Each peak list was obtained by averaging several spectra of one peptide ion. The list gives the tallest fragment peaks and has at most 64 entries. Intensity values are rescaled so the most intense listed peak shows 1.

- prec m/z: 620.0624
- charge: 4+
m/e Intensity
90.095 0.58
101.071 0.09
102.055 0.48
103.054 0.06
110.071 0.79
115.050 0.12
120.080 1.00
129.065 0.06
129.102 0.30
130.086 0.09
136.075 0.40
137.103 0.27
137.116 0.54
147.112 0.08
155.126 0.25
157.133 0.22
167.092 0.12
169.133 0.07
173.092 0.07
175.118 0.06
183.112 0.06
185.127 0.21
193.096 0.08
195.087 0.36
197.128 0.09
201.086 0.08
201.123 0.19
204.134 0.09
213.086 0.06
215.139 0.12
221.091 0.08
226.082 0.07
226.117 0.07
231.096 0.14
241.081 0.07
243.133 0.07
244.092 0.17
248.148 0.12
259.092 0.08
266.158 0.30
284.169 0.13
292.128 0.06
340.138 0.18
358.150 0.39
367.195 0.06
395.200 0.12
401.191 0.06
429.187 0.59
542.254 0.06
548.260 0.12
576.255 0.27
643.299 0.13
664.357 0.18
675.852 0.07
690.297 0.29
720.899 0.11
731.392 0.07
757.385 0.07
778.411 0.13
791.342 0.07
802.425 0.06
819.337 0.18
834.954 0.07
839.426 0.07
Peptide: HGYAFNELDLGK(+8)REPVTEEEK(+8)
Estimated confidence: 0.99
Mods: a heavy SILAC label on K12 and a heavy SILAC label on K21
Calculated mass: 2476.2205 Da
Explained intensity: 71%
Backbone bonds with an ion: 11 of 20
Order taken from the database: H1-G2, L8-E14, P15-V16
Labelled peaks:
120.080 → Imm-F
110.071 → Imm-H
429.187 → b4
137.116 → y1-H2O
102.055 → Imm-E
136.075 → Imm-Y
358.150 → b3
195.087 → b2
266.158 → y2-H2O
690.297 → b6
576.255 → b5
155.126 → y1
201.123 → internal VT
340.138 → b3-H2O
819.337 → b7
244.092 → internal NE
231.096 → internal TE
284.169 → y2
643.299 → y5
548.260 → a5
167.092 → a2
215.139 → internal EL-CO
395.200 → y3-H2O
197.128 → internal PV
259.092 → internal EE
193.096 → internal GY-CO
221.091 → internal GY
226.082 → internal NE-H2O
839.426 → y7
169.133 → internal PV-CO
241.081 → internal EE-H2O
791.342 → a7
243.133 → internal EL
213.086 → internal TE-H2O
183.112 → internal VT-H2O
401.191 → a4
292.128 → internal GYA
542.254 → y4

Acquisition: The sample is from Escherichia coli. Ions fragmented via HCD.